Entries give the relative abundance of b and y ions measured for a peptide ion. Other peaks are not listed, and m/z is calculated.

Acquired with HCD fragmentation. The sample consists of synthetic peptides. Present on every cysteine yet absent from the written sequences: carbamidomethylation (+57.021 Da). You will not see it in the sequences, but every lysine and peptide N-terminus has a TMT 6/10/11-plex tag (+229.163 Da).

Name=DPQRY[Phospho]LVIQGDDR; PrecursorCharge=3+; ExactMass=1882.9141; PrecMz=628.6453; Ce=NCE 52
|| m/z || Abundance || Ion ||
|| 175.1190 || 9800 || y1+ ||
|| 290.1459 || 8799 || y2+ ||
|| 345.1971 || 10000 || b1+ ||
|| 363.7084 || 1500 || b4++ ||
|| 442.2499 || 600 || b2+ ||
|| 462.1943 || 500 || y4+ ||
|| 485.2233 || 1000 || b5++ ||
|| 541.7653 || 500 || b6++ ||
|| 570.3085 || 700 || b3+ ||
|| 590.2529 || 500 || y5+ ||
|| 703.3369 || 500 || y6+ ||
|| 802.4053 || 400 || y7+ ||
|| 915.4894 || 200 || y8+ ||

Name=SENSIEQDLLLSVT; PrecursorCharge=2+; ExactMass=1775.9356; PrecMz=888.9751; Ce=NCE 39
|| m/z || Abundance || Ion ||
|| 446.2448 || 600 || b2+ ||
|| 560.2878 || 900 || b3+ ||
|| 647.3198 || 3101 || b4+ ||
|| 760.4039 || 10000 || b5+ ||
|| 889.4465 || 6401 || b6+ ||
|| 1017.5050 || 700 || b7+ ||
|| 1132.5320 || 8901 || b8+ ||
|| 1245.6160 || 2700 || b9+ ||
|| 1358.7001 || 600 || b10+ ||

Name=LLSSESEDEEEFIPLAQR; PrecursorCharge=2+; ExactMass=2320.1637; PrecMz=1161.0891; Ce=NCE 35
|| m/z || Abundance || Ion ||
|| 175.1190 || 3530 || y1+ ||
|| 303.1775 || 1177 || y2+ ||
|| 343.2543 || 10000 || b1+ ||
|| 374.2146 || 1177 || y3+ ||
|| 456.3383 || 6470 || b2+ ||
|| 487.2987 || 294 || y4+ ||
|| 543.3704 || 3530 || b3+ ||
|| 584.3515 || 9707 || y5+ ||
|| 630.4024 || 1765 || b4+ ||
|| 697.4355 || 1765 || y6+ ||
|| 759.4450 || 3823 || b5+ ||
|| 844.5040 || 2354 || y7+ ||
|| 846.4770 || 1471 || b6+ ||
|| 973.5466 || 2646 || y8+ ||
|| 975.5196 || 2354 || b7+ ||
|| 1090.5465 || 5293 || b8+ ||
|| 1102.5891 || 2354 || y9+ ||
|| 1219.5891 || 1765 || b9+ ||
|| 1231.6317 || 6177 || y10+ ||
|| 1346.6587 || 2059 || y11+ ||
|| 1348.6317 || 2354 || b10+ ||
|| 1475.7013 || 883 || y12+ ||
|| 1477.6743 || 4412 || b11+ ||
|| 1562.7333 || 3235 || y13+ ||
|| 1624.7428 || 3235 || b12+ ||
|| 1691.7759 || 1177 || y14+ ||
|| 1737.8268 || 3235 || b13+ ||
|| 1778.8079 || 2354 || y15+ ||
|| 1865.8400 || 3530 || y16+ ||
|| 1978.9240 || 2942 || y17+ ||